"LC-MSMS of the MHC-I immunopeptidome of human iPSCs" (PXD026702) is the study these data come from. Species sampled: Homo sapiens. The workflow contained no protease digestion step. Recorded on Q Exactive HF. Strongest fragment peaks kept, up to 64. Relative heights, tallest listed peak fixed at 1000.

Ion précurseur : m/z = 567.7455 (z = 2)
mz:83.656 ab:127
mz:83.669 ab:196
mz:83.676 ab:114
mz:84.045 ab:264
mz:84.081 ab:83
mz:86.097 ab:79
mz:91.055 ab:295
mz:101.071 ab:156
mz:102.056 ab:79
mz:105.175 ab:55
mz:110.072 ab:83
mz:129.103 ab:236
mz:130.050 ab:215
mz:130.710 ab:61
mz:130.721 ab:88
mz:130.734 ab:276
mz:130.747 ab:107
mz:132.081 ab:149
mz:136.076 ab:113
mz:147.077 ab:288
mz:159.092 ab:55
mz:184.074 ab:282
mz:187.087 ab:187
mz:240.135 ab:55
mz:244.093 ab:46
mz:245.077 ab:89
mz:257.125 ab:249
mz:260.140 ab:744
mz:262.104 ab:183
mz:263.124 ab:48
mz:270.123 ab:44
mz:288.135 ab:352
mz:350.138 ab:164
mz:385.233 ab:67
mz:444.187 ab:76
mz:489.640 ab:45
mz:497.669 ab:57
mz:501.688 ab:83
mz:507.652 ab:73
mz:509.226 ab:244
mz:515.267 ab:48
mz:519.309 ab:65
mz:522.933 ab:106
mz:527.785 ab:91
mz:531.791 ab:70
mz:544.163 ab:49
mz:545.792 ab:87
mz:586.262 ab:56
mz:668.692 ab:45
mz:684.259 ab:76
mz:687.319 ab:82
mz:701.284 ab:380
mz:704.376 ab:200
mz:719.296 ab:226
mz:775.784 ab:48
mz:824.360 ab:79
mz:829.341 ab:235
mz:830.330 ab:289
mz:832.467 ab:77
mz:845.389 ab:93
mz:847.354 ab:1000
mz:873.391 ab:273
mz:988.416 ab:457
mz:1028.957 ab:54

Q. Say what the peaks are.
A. 147.077: y1, 262.104: y2, 719.296: y6, 847.354: y7, 288.135: b2, 687.319: b5, 873.391: b7, 988.416: b8, 130.050: y1-NH3, 244.093: y2-H2O, 245.077: y2-NH3, 701.284: y6-H2O, 829.341: y7-H2O, 830.330: y7-NH3, 270.123: b2-H2O, 260.140: a2, 845.389: a7, 84.045: imm E-H2O, 101.071: imm Q, 102.056: imm E, 159.092: imm W

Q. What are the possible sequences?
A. TWQRDGEDQ 0.98

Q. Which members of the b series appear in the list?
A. b2, b5, b7 and b8.

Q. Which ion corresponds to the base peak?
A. The ion y7 gives the peak at m/z 847.354; it corresponds to the last 7 residues (QRDGEDQ), charge 1+.

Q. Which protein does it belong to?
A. HLA class I histocompatibility antigen, A alpha chain (HLA-A, P04439), residues 240 to 248 (not unique: other genes encoding it, 4).